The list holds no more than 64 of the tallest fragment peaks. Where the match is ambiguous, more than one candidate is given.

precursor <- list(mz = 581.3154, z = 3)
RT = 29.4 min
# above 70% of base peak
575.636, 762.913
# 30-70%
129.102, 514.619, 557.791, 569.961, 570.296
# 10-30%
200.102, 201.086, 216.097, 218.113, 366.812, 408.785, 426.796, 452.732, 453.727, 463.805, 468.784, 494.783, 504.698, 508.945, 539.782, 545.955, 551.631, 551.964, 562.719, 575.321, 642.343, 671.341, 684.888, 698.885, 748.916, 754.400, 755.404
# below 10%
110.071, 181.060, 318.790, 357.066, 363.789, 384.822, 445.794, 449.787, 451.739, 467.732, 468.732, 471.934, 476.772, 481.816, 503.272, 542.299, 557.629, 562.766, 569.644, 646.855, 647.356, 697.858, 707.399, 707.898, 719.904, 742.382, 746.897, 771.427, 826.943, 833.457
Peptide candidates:
1) SQGRLEAQKRELQQA - 99%
PTMs: none | Elemental formula: C71H124N26O25 | Calculated mass: 1740.9231 Da | Mass error: +0.7 ppm | Cleavages seen: 8 of 14 | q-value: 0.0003 | Protein: Nucleobindin-1 (NUCB1, Q02818) | Residues: 378-392 | Order not fixed by the main ion series: S1-Q2, G3-L5, Q8-E11
Identified fragments:
mz,ion
200.102,y2-H2O
201.086,y2-NH3
216.097,b2
218.113,y2
542.299,b5
575.636,precursor-NH3(3+)
642.343,b11(2+)
671.341,b6
698.885,b12(2+)
742.382,b7
754.400,b13-NH3(2+)
755.404,y13-NH3(2+)
762.913,b13(2+)
826.943,b14(2+)

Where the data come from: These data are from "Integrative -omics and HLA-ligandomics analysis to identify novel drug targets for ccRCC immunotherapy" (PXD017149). The biological source of the sample is Homo sapiens. Sample details: material: tumor tissue; clinical group: clear cell renal cell carcinoma; extract: HLA class II peptides (Tü39 and L243 immunoprecipitation). The experiment did not involve protease digestion of the sample. Data were collected with HCD fragmentation on LTQ Orbitrap.